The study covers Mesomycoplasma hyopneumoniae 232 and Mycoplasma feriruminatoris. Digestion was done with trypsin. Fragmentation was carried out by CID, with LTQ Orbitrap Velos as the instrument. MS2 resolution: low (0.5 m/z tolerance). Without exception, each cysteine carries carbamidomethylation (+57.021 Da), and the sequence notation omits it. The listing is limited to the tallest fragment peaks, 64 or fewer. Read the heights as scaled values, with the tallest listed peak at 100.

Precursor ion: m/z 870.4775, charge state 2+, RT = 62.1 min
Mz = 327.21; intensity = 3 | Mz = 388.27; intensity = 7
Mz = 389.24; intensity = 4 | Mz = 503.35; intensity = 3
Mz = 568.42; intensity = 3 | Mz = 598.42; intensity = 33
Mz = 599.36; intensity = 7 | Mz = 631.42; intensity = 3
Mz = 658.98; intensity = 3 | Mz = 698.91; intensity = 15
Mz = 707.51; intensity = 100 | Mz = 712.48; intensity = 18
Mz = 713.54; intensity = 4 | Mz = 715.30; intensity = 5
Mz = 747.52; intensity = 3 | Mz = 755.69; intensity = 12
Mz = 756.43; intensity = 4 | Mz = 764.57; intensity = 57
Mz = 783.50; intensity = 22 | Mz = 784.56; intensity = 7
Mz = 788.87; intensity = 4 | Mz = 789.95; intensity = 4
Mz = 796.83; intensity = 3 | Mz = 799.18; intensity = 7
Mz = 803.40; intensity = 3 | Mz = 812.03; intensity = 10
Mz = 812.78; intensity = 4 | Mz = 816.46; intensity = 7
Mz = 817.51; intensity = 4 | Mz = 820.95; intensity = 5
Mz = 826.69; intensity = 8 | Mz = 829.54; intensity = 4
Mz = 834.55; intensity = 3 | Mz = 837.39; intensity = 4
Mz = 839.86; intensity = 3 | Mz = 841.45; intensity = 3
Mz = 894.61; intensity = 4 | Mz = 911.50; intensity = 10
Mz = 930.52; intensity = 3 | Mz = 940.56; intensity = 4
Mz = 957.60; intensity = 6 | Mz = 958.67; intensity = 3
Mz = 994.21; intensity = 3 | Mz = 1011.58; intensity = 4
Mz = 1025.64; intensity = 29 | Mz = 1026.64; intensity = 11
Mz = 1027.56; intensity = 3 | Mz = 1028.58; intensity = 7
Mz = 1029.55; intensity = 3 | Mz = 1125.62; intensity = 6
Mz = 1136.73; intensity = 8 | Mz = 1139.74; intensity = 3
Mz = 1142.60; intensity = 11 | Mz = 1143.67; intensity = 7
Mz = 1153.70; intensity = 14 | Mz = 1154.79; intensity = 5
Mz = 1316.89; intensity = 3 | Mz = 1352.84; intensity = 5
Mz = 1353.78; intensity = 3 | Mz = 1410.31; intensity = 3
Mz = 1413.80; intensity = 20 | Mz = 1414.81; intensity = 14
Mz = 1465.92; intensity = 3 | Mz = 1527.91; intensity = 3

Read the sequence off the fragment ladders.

The precursor, m/z 870.4775 with charge state 2+, has neutral mass 1738.940 Da.

y series, C-terminal end first, starting from the mass of water plus a proton (19.018):
y? 388.27: +369.25 = residues not identified by this step
y? 598.42: +210.15 = a gap (could be L/I + P, in either order)
y? 712.48: +114.06 = N
y? 783.50: +71.02 = A
y? 911.50: +128.00 = K/Q
y? 1025.64: +114.14 = N
y? 1153.70: +128.06 = K/Q
y? 1413.80: +260.10 = a gap (could be E + M, or F + L/I, or L/I + M(+15.99), or P + Y, in either order)
y? 1527.91: +114.11 = N
Spacing between the final y ion and MH+: 212.04 = a gap (could be D + P, or L/I + V, in either order)

b ions, from the N-terminus, starting at a proton (1.007):
b? 327.21: +326.20 = perhaps Y + Y
b? 715.30: +388.09 = residues not identified by this step
b? 829.54: +114.24 = N
b? 957.60: +128.06 = K/Q
b? 1028.58: +70.98 = A
b? 1142.60: +114.02 = N
b? 1352.84: +210.24 = a gap (could be L/I + P, in either order)
b? 1465.92: +113.08 = L/I
From the last b ion up to MH+ less water: 256.02 = perhaps K/Q + K/Q

These singly charged ions give only part of the sequence: <gap 212.04>N<gap 260.10>(K/Q)N(K/Q)AN<gap 210.24>L<gap 256.02>. Leu and Ile weigh the same, so both are written L.

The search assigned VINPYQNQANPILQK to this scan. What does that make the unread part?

Gap 212.04 -> VI (212.152)
Gap 260.10 -> PY (260.116)
Gap 210.24 -> PI (210.137)
Gap 256.02 -> QK (256.154)
Total: 1738.937 Da calculated, 1738.940 Da from the precursor.

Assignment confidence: very strong
Interpreted peaks: y3+ (388.27); y5+ (598.42); y6+ (712.48); y7+ (783.50); y8+ (911.50); y9+ (1025.64); y10+ (1153.70); y11++ (658.98); y12+ (1413.80); y12++ (707.51); y13+ (1527.91); y13++ (764.57); y14++ (820.95); b3+ (327.21); b6+ (715.30); b7+ (829.54); b8+ (957.60); b9+ (1028.58); b10+ (1142.60); b12+ (1352.84); b13+ (1465.92); y8-NH3+ (894.61); y10-NH3+ (1136.73); b8-NH3+ (940.56); b9-NH3+ (1011.58); b10-NH3+ (1125.62); y5+ iso1 (599.36); y6+ iso1 (713.54); y7+ iso1 (784.56); b8+ iso1 (958.67); y9+ iso1 (1026.64); b9+ iso1 (1029.55); b10+ iso1 (1143.67); y10+ iso1 (1154.79); b12+ iso1 (1353.78); y12+ iso1 (1414.81)